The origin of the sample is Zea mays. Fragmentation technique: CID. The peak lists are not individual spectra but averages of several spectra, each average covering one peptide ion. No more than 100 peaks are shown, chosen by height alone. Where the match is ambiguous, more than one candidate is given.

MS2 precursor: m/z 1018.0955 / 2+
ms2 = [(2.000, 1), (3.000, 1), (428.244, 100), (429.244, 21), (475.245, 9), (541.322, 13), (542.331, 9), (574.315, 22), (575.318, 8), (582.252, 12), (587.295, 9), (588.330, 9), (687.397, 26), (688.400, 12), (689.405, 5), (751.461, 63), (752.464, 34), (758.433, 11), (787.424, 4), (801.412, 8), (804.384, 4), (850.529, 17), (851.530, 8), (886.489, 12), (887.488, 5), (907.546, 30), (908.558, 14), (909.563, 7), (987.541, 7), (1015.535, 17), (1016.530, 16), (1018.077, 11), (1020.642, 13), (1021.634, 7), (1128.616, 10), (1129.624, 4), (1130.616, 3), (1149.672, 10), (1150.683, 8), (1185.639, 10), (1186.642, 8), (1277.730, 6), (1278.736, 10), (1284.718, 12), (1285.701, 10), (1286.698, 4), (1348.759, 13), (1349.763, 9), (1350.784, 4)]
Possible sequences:
- LVVDFIAQELGVPLLPPSK | 0.99
Mods: none; Chemical formula: C97H159N21O26; Intensity explained: 93%; Residues whose order the peaks leave open: L1-F5, P13-L14, P16-K19
Annotation: y4 428.244; y4+i 429.244; internal-VDFI 475.245; y5 541.322; y5+i 542.331; b5 574.315; b5+i 575.318; b6 687.397; b6+i 688.400; b6+2i 689.405; y7 751.461; y7+i 752.464; b7 758.433; y8 850.529; y8+i 851.530; b8 886.489; b8+i 887.488; y9 907.546; y9+i 908.558; y9+2i 909.563; a9 987.541; b9 1015.535; b9+i 1016.530; precursor²⁺ 1018.077; y10 1020.642; y10+i 1021.634; b10 1128.616; b10+i 1129.624; b10+2i 1130.616; y11 1149.672; y11+i 1150.683; b11 1185.639; b11+i 1186.642; y12 1277.730; y12+i 1278.736; b12 1284.718; b12+i 1285.701; b12+2i 1286.698; y13 1348.759; y13+i 1349.763; y13+2i 1350.784